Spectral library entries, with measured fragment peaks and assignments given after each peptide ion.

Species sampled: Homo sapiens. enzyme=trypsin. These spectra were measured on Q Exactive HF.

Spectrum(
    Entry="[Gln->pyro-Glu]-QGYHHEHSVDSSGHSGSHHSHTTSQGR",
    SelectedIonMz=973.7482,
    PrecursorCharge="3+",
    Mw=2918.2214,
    peakList={
    232.140: (3, "y2+"),
    441.188: (12, "a4+"),
    447.231: (4, "y4+"),
    469.183: (19, "b4+"),
    505.742: (6, "y9++"),
    548.281: (5, "y5+"),
    574.270: (6, "y10++"),
    578.247: (10, "a5+"),
    606.241: (15, "b5+"),
    646.296: (7, "y12++"),
    649.326: (9, "y6+"),
    689.815: (13, "y13++"),
    735.285: (24, "b6+"),
    757.816: 3,
    758.341: (5, "y14++"),
    758.839: (6, "y14++ isotope"),
    786.386: (12, "y7+"),
    786.856: (5, "y15++"),
    787.371: 6,
    817.691: 11,
    830.372: (6, "y16++"),
    844.349: (4, "a7+"),
    863.375: (7, "y24+++"),
    864.885: (5, "y17-H2O++"),
    872.342: (10, "b7+"),
    873.424: (22, "y8+"),
    873.886: (37, "y17++"),
    877.854: (3, "b17-H2O++"),
    931.400: (10, "y18++"),
    941.377: (8, "b8-H2O+"),
    941.897: 6,
    946.378: (4, "b18-H2O++"),
    947.397: 3,
    954.072: 8,
    955.391: (7, "b18++"),
    959.397: 7,
    961.750: 16,
    967.756: (50, "parent-H2O+++"),
    968.082: (100, "parent-NH3+++"),
    969.051: 6,
    980.937: (6, "y19++"),
    1009.918: 7,
    1010.472: (20, "y9+"),
    1015.433: (5, "y20-H2O++"),
    1015.953: 4,
    1023.917: (8, "b19++"),
    1024.440: (21, "y20++"),
    1040.431: (4, "b9-H2O+"),
    1058.437: (6, "b9+"),
    1067.427: (4, "b20++"),
    1083.977: (3, "y21-H2O++"),
    1084.474: (6, "y21-NH3++"),
    1092.981: (26, "y21++"),
    1135.958: (3, "b21++"),
    1147.529: (5, "y10+"),
    1148.505: (9, "y22-H2O++"),
    1148.991: (6, "y22-NH3++"),
    1157.503: (18, "y22++"),
    1173.471: (20, "b10+"),
    1217.020: (3, "y23-H2O++"),
    1226.035: (18, "y23++"),
    1291.595: (4, "y12+"),
    1378.626: (5, "y13+"),
    1541.623: (5, "b14+")
}
)
Conf.: secure, 99%

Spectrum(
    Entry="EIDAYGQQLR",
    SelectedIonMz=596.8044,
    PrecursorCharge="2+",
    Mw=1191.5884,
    peakList={
    84.045: (30, "immonium E-H2O"),
    84.081: 31,
    86.097: (100, "immonium L/I"),
    92.017: 9,
    98.097: 24,
    101.072: (23, "immonium Q"),
    102.055: (23, "a1+"),
    104.053: 9,
    110.072: 41,
    115.087: 8,
    117.103: 23,
    120.081: 32,
    129.066: 11,
    129.103: 44,
    130.087: 8,
    133.043: 10,
    136.076: (41, "immonium Y"),
    147.113: 16,
    159.077: 11,
    160.043: 16,
    175.119: (41, "y1+"),
    178.053: 21,
    185.165: 39,
    187.072: 9,
    197.129: 30,
    197.165: 63,
    210.026: 38,
    211.010: 29,
    213.160: 29,
    215.139: (85, "a2+"),
    225.124: (21, "b2-H2O+"),
    225.160: 24,
    232.112: 9,
    243.133: (12, "b2+"),
    244.166: 14,
    256.130: 9,
    260.106: 20,
    274.057: 11,
    288.203: (9, "y2+"),
    295.020: 12,
    340.151: (46, "b3-H2O+"),
    347.138: 12,
    358.162: (8, "b3+"),
    383.194: 10,
    411.187: (15, "b4-H2O+"),
    475.263: 19,
    485.262: 10,
    506.053: 12,
    544.318: (9, "y4+"),
    588.346: 18,
    601.342: (79, "y5+"),
    616.367: 33,
    644.378: 11,
    687.315: 8,
    701.431: 31,
    747.408: 18,
    764.406: (50, "y6+"),
    781.432: 13,
    835.442: (25, "y7+"),
    846.480: 9,
    882.487: 10,
    933.509: 30,
    950.471: (64, "y8+"),
    969.512: 67
}
)
Conf.: secure, 99%

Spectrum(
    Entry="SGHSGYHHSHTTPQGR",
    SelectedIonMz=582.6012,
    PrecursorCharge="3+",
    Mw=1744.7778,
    peakList={
    138.067: 10,
    145.061: (7, "b2+"),
    158.093: (7, "y1-NH3+"),
    167.093: (7, "int. GH-CO"),
    175.120: (19, "y1+"),
    179.093: 10,
    180.078: 10,
    195.088: (19, "int. GH"),
    197.104: (14, "int. HS-CO"),
    207.088: (9, "int. HS-H2O"),
    225.099: (71, "int. HS"),
    226.120: (6, "int. PQ"),
    232.141: (9, "y2+"),
    254.125: (13, "a3+"),
    264.110: (56, "b3-H2O+"),
    275.127: (10, "int. HH"),
    282.121: (90, "b3+"),
    314.136: 6,
    326.144: 7,
    341.157: (8, "a4+"),
    358.153: (12, "int. GYH"),
    369.153: (30, "b4+"),
    398.708: (11, "y7++"),
    417.191: 13,
    418.186: 8,
    426.175: (11, "b5+"),
    432.182: (8, "b8++"),
    440.225: (11, "y4-NH3+"),
    442.226: (9, "y8++"),
    445.185: (25, "int. HSGY"),
    457.253: (75, "y4+"),
    501.749: (8, "y9-H2O++"),
    510.754: (12, "y9++"),
    514.275: 7,
    528.583: 9,
    534.584: (11, "y14+++"),
    534.918: (14, "y14+++ isotope"),
    554.250: 15,
    558.302: (53, "y5+"),
    561.244: (9, "a6+"),
    564.236: 8,
    576.601: (11, "parent-H2O+++"),
    576.935: (13, "parent-H2O+++ isotope"),
    579.285: (13, "y10++"),
    589.239: (17, "b6+"),
    615.323: 7,
    659.350: (100, "y6+"),
    669.277: 9,
    680.302: 7,
    689.328: (19, "y12++"),
    698.300: (17, "a7+"),
    708.284: (11, "b7-H2O+"),
    723.838: (14, "y13-H2O++"),
    726.299: (37, "b7+"),
    732.843: (47, "y13++"),
    796.409: (74, "y7+"),
    835.360: (11, "a8+"),
    863.362: (13, "b8+"),
    865.434: (14, "y8-H2O+"),
    883.442: (84, "y8+"),
    932.381: (7, "b9-H2O+"),
    950.388: (10, "b9+"),
    1002.492: (7, "y9-H2O+"),
    1020.501: (32, "y9+")
}
)
Conf.: secure, 99%